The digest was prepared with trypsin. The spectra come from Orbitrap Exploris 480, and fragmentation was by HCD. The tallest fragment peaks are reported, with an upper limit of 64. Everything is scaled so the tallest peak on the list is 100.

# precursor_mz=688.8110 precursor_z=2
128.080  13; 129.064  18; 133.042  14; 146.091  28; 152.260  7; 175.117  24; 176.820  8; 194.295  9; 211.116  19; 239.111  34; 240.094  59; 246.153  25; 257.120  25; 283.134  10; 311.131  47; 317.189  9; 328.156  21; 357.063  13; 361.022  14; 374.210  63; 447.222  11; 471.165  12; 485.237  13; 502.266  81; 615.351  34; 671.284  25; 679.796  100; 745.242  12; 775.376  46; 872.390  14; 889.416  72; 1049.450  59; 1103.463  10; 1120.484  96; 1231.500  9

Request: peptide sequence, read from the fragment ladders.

The neutral mass calculated from the precursor m/z 688.8110 and charge 2+ is 1375.607 Da.

y fragments, read from the C-terminus, starting with one water and one proton (19.018):
y1 175.117: +156.099 = R
y2 246.153: +71.036 = A
y3 317.189: +71.036 = A
y4 374.210: +57.021 = G
y5 502.266: +128.056 = Q
y6 615.351: +113.085 = L/I
y7 775.376: +160.025 = C(+57.02)
y8 889.416: +114.040 = N
y9 1049.450: +160.034 = C(+57.02)
y10 1120.484: +71.034 = A
Step from the last y ion to MH+: 256.13 = perhaps Q + Q

From the N-terminus, the b series, with one proton (1.007) as its origin:
b2 257.120: +256.113 = perhaps Q + Q
b3 328.156: +71.036 = A

Combined: {256.113}AC[Carbamidomethyl]NC[Carbamidomethyl]LQGAAR. These steps give only the mass of each gap. Any L could be I.

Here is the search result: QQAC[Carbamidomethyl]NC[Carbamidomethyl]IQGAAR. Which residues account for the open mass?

- QQ: calculated 256.117, observed 256.113
The whole peptide comes to 1375.609 Da, against 1375.607 measured.

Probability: 99%
Ion assignments: 175.117: y1 | 246.153: y2 | 317.189: y3 | 374.210: y4 | 502.266: y5 | 615.351: y6 | 775.376: y7 | 889.416: y8 | 1049.450: y9 | 1120.484: y10 | 257.120: b2 | 328.156: b3 | 485.237: y5-NH3 | 872.390: y8-NH3 | 1103.463: y10-NH3 | 1231.500: y11-NH3 | 239.111: b2-H2O | 240.094: b2-NH3 | 311.131: b3-NH3 | 471.165: b4-NH3 | 745.242: b6-NH3 | 679.796: prec-H2O++ | 129.064: internal GA | 133.042: immonium C(cam)